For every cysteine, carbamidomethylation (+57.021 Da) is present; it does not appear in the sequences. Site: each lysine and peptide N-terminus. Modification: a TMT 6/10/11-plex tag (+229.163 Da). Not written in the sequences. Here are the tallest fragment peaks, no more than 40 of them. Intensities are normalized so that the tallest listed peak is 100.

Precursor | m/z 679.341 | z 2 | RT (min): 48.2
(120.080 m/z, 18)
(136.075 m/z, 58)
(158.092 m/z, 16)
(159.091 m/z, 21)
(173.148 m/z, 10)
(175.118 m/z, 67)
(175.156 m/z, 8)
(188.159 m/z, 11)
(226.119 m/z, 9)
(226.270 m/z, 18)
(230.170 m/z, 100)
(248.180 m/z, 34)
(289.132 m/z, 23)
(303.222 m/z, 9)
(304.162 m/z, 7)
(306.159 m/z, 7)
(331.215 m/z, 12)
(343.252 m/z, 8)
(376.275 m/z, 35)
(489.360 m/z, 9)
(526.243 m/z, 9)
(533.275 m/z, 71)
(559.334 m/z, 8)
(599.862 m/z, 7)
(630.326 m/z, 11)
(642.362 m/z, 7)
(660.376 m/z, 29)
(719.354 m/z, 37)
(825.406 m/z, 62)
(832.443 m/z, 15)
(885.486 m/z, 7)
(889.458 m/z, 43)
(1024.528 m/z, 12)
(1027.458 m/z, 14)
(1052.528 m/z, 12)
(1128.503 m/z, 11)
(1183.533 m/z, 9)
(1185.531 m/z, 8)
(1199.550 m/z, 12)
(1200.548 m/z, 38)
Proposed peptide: TSDWLGYMR
Match confidence: 99%
PTMs: only the fixed ones | Formula: C58[13C]4H93N14[15N]O17S | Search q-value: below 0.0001 | Protein match: Phosphofurin acidic cluster sorting protein 1 (PACS1, Q6VY07) | Residues: 650-658 | Taxon: Homo sapiens | Order taken from the database: S2-D3
Peak assignments: y1 at 175.12, y2 at 306.16, y4 at 526.24, y6 at 825.41, y8 at 1027.46, b1 at 331.22, b3 at 533.28, b4 at 719.35, b5 at 832.44, b6 at 889.46, b7 at 1052.53, y1-17 at 158.09, y2-17 at 289.13, a1 at 303.22, a7 at 1024.53, imm(Y) at 136.08, imm(W) at 159.09, intact tag at 230.17

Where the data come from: Organism of origin: Homo sapiens. Sample details: strain: SaOS-2; material: osteosarcoma cells; tmt mix: MST4 overexpression and empty vector control, three replicates each. Proteins were cut into peptides with trypsin. Instrument = Orbitrap Fusion; fragmentation = HCD.